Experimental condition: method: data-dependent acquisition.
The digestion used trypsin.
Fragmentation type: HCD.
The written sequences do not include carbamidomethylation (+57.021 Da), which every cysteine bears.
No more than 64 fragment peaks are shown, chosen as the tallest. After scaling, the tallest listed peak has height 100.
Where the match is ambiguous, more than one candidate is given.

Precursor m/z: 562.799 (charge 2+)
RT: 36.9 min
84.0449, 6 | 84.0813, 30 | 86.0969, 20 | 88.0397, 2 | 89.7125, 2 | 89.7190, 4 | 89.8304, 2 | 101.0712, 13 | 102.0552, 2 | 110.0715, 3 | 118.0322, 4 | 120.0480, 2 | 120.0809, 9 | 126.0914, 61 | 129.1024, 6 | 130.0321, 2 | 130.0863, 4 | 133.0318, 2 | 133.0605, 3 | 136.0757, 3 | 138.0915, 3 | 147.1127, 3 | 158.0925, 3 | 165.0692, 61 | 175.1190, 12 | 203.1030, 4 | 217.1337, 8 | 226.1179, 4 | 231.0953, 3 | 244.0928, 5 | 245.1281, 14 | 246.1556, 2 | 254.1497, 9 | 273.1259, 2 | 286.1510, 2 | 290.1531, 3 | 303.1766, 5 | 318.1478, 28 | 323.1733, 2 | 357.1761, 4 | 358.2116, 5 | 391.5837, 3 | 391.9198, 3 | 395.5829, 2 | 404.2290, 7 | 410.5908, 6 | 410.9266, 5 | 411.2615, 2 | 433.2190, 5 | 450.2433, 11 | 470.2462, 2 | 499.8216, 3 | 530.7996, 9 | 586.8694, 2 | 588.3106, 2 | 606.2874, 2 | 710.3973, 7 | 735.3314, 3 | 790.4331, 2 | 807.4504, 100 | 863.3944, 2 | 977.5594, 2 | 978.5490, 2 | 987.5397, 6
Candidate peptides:
1. M[Oxidation]K[Acetyl]PFIFGAR (good)
Modified residues: oxidation on M1 and acetylation on K2
Molecular formula: C53H81N13O12S
Explained intensity: 60%
Bonds covered: 7 of 8
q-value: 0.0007
Observed mass: 1123.583 Da
Order taken from the database: F4-I5
Peak annotations: 86.0969: Imm-L/I, 120.0480: a(1), 120.0809: Imm-F, 126.0914: Imm-K(ac)-NH3, 158.0925: y(1)-NH3, 175.1190: y(1), 217.1337: int. PF-CO, 245.1281: int. PF, 246.1556: y(2), 254.1497: b(2)-CH4SO, 273.1259: b(4)-NH3^2, 286.1510: y(3)-NH3, 290.1531: a(2), 303.1766: y(3), 318.1478: b(2), 358.2116: int. PFI, 404.2290: y(7)^2, 433.2190: y(4)-NH3, 450.2433: y(4), 530.7996: prec-CH4SO^2, 710.3973: y(6), 807.4504: y(7), 977.5594: y(8)